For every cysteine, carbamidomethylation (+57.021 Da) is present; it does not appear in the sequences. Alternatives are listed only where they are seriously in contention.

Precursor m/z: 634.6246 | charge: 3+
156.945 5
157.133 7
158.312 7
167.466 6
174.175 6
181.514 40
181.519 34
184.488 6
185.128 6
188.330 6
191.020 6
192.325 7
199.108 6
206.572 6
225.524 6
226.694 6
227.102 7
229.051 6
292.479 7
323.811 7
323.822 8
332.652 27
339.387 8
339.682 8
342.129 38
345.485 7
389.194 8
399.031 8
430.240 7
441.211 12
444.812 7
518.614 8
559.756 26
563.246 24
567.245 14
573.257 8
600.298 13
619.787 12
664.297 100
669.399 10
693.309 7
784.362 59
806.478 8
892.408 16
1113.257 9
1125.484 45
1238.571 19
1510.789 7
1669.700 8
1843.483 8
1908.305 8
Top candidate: FLHGEAEPEDLPADSM(ox)K - 90%
Modifications: oxidation on M16; Molecular formula: C82H124N20O30S; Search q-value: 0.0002; Neutral mass: 1900.852 Da
Identified fragments:
y6 664.297
b7 784.362
b10 1125.484
internal PED 342.129
y6^2+ 332.652
y10^2+ 559.756
b10^2+ 563.246
b11 1238.571
y8 892.408
y5 567.245
y6-64 600.298
b11^2+ 619.787
b8^2+ 441.211
y7^2+ 389.194
internal EP 227.102
internal EP-28 199.108

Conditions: Organism of origin: Chlamydomonas reinhardtii. The digest was prepared with trypsin. Instrument used: Orbitrap Eclipse.